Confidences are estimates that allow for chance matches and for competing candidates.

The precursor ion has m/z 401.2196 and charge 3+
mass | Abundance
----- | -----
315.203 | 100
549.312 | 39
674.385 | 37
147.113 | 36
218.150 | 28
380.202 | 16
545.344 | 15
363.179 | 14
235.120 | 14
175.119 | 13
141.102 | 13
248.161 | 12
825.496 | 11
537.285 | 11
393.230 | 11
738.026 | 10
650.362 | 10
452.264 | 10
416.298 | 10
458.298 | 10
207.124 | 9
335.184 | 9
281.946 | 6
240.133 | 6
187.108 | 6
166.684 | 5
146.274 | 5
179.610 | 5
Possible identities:
- KGGHTATPHPAK 99%
Formula: C52H84N18O15; Monoisotopic mass: 1200.6364 Da; Order not fixed by the main ion series: G2-H4, T5-A6
Assignments: 315.203 [y3], 549.312 [y5], 147.113 [y1], 218.150 [y2], 380.202 [b4], 363.179 [b4-NH3], 235.120 [int(PH)], 537.285 [y11++], 650.362 [y6], 452.264 [y4], 207.124 [int(PH-CO)]

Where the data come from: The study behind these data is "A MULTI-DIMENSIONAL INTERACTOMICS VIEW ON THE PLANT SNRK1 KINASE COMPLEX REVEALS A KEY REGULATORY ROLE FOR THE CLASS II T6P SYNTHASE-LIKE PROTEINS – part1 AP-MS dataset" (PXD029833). Derived from Arabidopsis thaliana. Protease used: trypsin.